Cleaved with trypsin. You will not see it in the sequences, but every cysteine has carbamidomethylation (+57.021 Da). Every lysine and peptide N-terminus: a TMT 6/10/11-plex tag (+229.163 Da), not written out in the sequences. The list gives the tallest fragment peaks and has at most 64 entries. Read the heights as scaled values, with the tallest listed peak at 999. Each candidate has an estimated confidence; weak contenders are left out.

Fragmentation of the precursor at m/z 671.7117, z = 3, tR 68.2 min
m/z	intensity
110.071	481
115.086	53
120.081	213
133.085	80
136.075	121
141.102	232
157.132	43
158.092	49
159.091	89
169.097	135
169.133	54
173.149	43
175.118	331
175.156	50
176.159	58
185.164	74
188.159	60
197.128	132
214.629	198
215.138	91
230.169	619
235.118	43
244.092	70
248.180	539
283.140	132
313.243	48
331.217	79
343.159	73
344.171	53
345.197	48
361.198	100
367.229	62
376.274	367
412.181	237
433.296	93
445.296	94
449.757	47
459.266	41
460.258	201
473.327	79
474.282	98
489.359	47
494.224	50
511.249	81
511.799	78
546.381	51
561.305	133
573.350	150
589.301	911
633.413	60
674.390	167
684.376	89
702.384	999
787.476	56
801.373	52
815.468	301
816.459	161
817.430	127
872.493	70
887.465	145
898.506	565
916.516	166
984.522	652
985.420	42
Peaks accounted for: {"int. PA-CO": 141.10, "y1-NH3": 158.09, "imm. W": 159.09, "int. PA": 169.10, "y1": 175.12, "int. LT-H2O": 197.13, "int. LT": 215.14, "whole tag": 230.17, "int. NE": 244.09, "int. PAN": 283.14, "b1": 331.22, "int. NEV": 343.16, "y2-NH3": 344.17, "y2": 361.20, "int. PANE": 412.18, "b2": 460.26, "y3": 474.28, "int. PANEV": 511.25, "a3": 561.31, "y4": 573.35, "b3": 589.30, "a4": 674.39, "b4-H2O": 684.38, "b4": 702.38, "a5": 787.48, "b5": 815.47, "y7": 887.47, "b6-H2O": 898.51, "b6": 916.52, "y8": 984.52}
Likeliest peptide: TEELLTLPANEVLWR
Probability: 0.99
Modifications: only the fixed ones
Chemical formula: C89[13C]4H150N21[15N]O27
Calculated mass: 2012.1145 Da
Mass error: -0.6 ppm
Matched intensity: 66%
Cleavages seen: 12 of 14
Observed mass: 2012.113 Da
Order taken from the database: A9-E11